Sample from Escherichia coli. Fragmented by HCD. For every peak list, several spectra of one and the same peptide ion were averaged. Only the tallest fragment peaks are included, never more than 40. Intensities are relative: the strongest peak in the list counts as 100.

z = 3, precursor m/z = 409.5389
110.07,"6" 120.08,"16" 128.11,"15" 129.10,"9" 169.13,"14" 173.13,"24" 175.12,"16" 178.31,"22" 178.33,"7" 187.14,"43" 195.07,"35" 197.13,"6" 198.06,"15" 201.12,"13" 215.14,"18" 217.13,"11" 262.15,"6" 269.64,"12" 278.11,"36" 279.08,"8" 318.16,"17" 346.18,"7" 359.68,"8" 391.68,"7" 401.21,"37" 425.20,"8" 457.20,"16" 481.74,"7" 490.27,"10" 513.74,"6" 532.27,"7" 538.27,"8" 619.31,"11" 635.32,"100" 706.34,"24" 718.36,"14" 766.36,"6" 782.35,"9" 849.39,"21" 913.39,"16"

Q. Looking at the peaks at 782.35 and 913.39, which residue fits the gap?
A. The residue matching the gap of 131.04 is methionine (M), residue mass 131.04.

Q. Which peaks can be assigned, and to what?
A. 175.12 (y1 +R), 401.21 (y3 +PE), 538.27 (y4 +H), 269.64 (y4²⁺), 635.32 (y5 +P), 318.16 (y5²⁺), 782.35 (y6 +M(+15.99)), 391.68 (y6²⁺), 913.39 (y7 +M), 457.20 (y7²⁺), 513.74 (y8²⁺ +I), 201.12 (b2 +VT), 718.36 (y6-CH4SO), 359.68 (y6-CH4SO²⁺), 849.39 (y7-CH4SO), 425.20 (y7-CH4SO²⁺), 481.74 (y8-CH4SO²⁺), 173.13 (a2), 187.14 (TI-CO internal), 197.13 (TI-H2O internal), 215.14 (TI internal), 279.08 (MM(+15.99) internal), 346.18 (TIM internal), 110.07 (immonium H)

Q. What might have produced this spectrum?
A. VTIMM(+15.99)PHPER
P(correct): 85%
Runners-up: VTIM(+15.99)MPHPER (prob. 15%)
Same sequence; the site is what is uncertain.

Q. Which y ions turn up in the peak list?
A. y1, y3, y4, y5, y6, y7 and y8.

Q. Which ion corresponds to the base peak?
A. The peak at m/z 635.32 is assigned to y5, which represents the last 5 residues (PHPER), charge 1+.